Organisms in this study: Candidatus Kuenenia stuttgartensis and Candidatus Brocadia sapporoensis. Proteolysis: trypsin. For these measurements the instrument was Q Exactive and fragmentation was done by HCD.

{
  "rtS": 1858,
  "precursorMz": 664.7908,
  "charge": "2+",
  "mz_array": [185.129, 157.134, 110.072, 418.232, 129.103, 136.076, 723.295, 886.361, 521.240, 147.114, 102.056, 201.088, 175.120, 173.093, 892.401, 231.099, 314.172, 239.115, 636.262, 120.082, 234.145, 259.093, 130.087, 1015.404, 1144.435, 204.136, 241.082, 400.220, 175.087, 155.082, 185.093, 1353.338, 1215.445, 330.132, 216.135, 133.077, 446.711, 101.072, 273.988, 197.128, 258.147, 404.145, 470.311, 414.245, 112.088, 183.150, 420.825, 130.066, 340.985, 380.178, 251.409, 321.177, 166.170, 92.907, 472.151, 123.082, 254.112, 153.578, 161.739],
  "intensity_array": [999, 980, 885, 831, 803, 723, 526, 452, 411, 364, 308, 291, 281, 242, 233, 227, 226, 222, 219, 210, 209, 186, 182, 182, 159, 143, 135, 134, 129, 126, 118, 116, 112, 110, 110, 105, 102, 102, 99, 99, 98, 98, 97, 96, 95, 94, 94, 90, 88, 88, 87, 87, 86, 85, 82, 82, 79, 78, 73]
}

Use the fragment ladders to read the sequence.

With m/z 664.7908 and charge 2+, the precursor has a neutral mass of 1327.567 Da.

y ladder, starting at 19.018 for water plus a proton, read from the C-terminus:
y1 147.114: +128.096 = K
y2 234.145: +87.031 = S
y3 321.177: +87.032 = S
y4 418.232: +97.055 = P
y5 521.240: +103.008 = C
y6 636.262: +115.022 = D
y7 723.295: +87.033 = S
y8 886.361: +163.066 = Y
y9 1015.404: +129.043 = E
y10 1144.435: +129.031 = E
Last y ion to whole peptide (MH+): 184.14 = a gap consistent with A + L/I

b ladder from the N-terminus, baseline proton = 1.007:
b2 185.129: +184.122 = a gap consistent with A + L/I
b3 314.172: +129.043 = E

Result: <184.122>EEYSDCPSSK, incomplete where a mass is shown.

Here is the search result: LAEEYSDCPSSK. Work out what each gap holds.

184.122: LA, 184.121 by calculation
Its calculated mass is 1327.560 Da, and the precursor gives 1327.567.

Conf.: very high, 99%
Interpreted peaks:
102.06 imm. E
129.10 y(1)-H2O
130.09 y(1)-NH3
136.08 imm. Y
147.11 y(1)
157.13 a(2)
173.09 int AE-CO
185.09 int PS
185.13 b(2)
201.09 int AE
216.14 y(2)-H2O
231.10 int EE-CO
234.15 y(2)
241.08 int EE-H2O
259.09 int EE
314.17 b(3)
321.18 y(3)
330.13 int AEE
400.22 y(4)-H2O
418.23 y(4)
521.24 y(5)
636.26 y(6)
723.30 y(7)
886.36 y(8)
1015.40 y(9)
1144.44 y(10)